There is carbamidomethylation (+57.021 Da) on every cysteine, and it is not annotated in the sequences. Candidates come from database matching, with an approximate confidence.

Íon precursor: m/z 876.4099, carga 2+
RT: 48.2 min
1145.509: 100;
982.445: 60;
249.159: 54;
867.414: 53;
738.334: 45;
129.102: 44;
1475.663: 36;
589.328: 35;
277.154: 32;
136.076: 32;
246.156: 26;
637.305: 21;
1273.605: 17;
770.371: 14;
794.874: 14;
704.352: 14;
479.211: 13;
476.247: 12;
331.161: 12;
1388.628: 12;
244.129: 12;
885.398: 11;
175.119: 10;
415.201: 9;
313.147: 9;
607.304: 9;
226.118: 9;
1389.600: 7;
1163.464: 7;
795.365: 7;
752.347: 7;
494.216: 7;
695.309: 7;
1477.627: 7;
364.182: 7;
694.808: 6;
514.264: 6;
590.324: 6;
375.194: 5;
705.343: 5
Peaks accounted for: 175.119 = y1 +R, 246.156 = y2 +A, 375.194 = y3 +E, 476.247 = y4 +T, 589.328 = y5 +I, 704.352 = y6 +D, 867.414 = y7 +Y, 982.445 = y8 +D, 1145.509 = y9 +Y, 1273.605 = y10 +K, 637.305 = y10^2, 1388.628 = y11 +D, 1475.663 = y12 +S, 738.334 = y12^2, 794.874 = y13^2 +L, 277.154 = b2 +YL, 364.182 = b3 +S, 479.211 = b4 +D, 607.304 = b5 +K, 770.371 = b6 +Y, 885.398 = b7 +D, 249.159 = a2, 244.129 = internal-DK, 313.147 = internal-SDK-H2O, 331.161 = internal-SDK, 136.076 = immonium Y
Potential peptides:
#1 YLSDKYDYDITEAR (very strong, 99%)
PTMs: none | Molecular formula: C78H114N18O28 | Error: +0.1 ppm | Bonds covered: 13 of 13 | Residues whose order the peaks leave open: none

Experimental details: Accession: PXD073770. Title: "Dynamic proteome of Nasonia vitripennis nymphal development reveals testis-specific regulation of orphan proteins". Species: Nasonia vitripennis. The enzyme used for digestion was trypsin. Spectrometer: Q Exactive HF.